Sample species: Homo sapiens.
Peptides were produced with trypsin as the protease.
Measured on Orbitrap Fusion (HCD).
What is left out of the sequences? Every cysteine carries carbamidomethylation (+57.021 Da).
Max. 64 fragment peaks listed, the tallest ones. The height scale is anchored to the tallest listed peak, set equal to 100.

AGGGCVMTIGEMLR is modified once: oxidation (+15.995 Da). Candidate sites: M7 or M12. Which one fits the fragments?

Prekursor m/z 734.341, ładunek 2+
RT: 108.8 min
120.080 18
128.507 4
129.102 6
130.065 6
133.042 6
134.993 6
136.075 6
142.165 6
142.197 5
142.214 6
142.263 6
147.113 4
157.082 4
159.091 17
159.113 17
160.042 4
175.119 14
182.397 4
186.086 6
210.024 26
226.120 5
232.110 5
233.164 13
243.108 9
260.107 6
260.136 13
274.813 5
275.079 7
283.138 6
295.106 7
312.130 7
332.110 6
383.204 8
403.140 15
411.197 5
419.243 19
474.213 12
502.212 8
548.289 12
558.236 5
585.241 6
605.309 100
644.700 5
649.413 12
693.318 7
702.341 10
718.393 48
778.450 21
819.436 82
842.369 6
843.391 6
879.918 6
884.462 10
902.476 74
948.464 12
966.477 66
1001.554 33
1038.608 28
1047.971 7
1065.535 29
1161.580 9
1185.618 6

The modification is placed on M7, which gives AGGGCVM[Oxidation]TIGEMLR. Modification at M7 explains y5 at 605.309, y6 at 718.393 and y7 at 819.436; modification at M12 does not.

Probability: 99%
What each peak is: [(133.04, "imm(C(cam))"), (175.12, "y1"), (186.09, "b3"), (232.11, "int CV-CO"), (243.11, "b4"), (260.11, "int CV"), (275.08, "int GGC"), (403.14, "b5"), (419.24, "y3"), (474.21, "a6"), (502.21, "b6"), (548.29, "y4"), (605.31, "y5"), (702.34, "precursor-CH4SO 2+"), (718.39, "y6"), (819.44, "y7"), (902.48, "y8-CH4SO"), (948.46, "y8-H2O"), (966.48, "y8"), (1065.54, "y9"), (1161.58, "y10-CH4SO")]